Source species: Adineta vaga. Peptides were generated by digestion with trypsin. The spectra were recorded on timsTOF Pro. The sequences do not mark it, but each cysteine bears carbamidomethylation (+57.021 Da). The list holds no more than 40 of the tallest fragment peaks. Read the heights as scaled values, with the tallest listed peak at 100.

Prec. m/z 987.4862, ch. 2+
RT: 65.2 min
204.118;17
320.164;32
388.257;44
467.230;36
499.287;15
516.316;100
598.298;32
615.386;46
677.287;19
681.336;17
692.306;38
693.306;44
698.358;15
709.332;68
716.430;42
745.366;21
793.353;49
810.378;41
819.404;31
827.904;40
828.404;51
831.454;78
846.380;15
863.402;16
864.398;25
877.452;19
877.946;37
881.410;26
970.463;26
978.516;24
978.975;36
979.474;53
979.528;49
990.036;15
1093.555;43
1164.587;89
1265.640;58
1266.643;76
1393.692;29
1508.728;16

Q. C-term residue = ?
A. Lysine, i.e. K.

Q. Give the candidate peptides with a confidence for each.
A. GYVFNQTADFDTVQQIK
Estimated probability: 0.99

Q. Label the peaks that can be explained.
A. 516.316: y4; 1164.587: y10; 831.454: y7; 1266.643: y11 13C; 709.332: b6; 1265.640: y11; 979.474: precursor-NH3 2+ 13C; 828.404: y14 2+ 13C; 793.353: b7-NH3; 615.386: y5; 388.257: y3; 1093.555: y9; 716.430: y6; 810.378: b7; 827.904: y14 2+; 692.306: b6-NH3; 877.946: y15 2+ 13C; 467.230: b4; 978.975: precursor-NH3 2+; 320.164: b3; 819.404: y14-NH3 2+; 1393.692: y12; 881.410: b8; 864.398: b8-NH3; 978.516: y8; 745.366: y13-H2O 2+; 877.452: y15 2+; 681.336: a6; 863.402: b8-H2O; 499.287: y4-NH3

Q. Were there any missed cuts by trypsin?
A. None present.

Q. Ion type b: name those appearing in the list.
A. b3, b4, b6, b7 and b8.